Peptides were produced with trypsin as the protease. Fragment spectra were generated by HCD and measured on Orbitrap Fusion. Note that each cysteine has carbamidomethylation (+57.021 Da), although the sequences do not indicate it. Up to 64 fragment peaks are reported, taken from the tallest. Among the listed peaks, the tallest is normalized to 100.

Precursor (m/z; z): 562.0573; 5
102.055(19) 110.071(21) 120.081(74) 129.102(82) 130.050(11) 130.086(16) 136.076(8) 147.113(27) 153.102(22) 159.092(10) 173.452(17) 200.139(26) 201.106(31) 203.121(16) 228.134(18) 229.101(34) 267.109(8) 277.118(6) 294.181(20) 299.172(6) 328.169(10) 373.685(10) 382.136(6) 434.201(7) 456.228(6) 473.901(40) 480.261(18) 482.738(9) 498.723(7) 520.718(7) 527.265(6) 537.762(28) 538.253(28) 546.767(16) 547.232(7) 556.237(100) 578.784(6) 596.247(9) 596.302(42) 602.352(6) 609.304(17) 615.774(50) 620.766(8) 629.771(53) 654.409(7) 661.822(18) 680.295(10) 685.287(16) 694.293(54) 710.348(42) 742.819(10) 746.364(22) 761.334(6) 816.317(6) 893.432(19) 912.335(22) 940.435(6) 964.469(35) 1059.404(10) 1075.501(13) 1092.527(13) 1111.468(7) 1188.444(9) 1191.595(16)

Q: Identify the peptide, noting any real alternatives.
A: AKNEESAHEDFEPMVQAFHEWFK
Chance of being right: 0.99

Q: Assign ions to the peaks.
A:
immonium E 102.055
immonium H 110.071
immonium F 120.081
y1-H2O 129.102
y1-NH3 130.086
y1 147.113
immonium W 159.092
b2 200.139
int PM-CO 201.106
int VQ 228.134
int PM 229.101
int HE 267.109
int FE 277.118
y2 294.181
int VQA 299.172
int PMV 328.169
y5^2 373.685
int HED 382.136
b8^2 434.201
int PMVQ 456.228
y11^3 473.901
y3 480.261
y7^2 482.738
b9^2 498.723
int PMVQA 527.265
y8-H2O^2 537.762
y8-NH3^2 538.253
y8^2 546.767
b10-H2O^2 547.232
b10^2 556.237
y9^2 596.302
y4 609.304
b11-H2O^2 620.766
b11^2 629.771
y10^2 661.822
b12-H2O^2 685.287
b12^2 694.293
y11^2 710.348
b13^2 742.819
y5 746.364
y6 893.432
y7 964.469
y8-NH3 1075.501
y8 1092.527
b10 1111.468
y9 1191.595

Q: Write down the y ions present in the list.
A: y1, y2, y3, y4, y5, y6, y7, y8, y9, y10 and y11.

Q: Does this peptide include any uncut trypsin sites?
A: Cleavage did not occur after K2; the total is 1.

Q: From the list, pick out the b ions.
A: b2, b8, b9, b10, b11, b12 and b13.

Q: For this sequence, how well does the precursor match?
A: With a calculated m/z of 562.0571, the error comes to +0.3 ppm.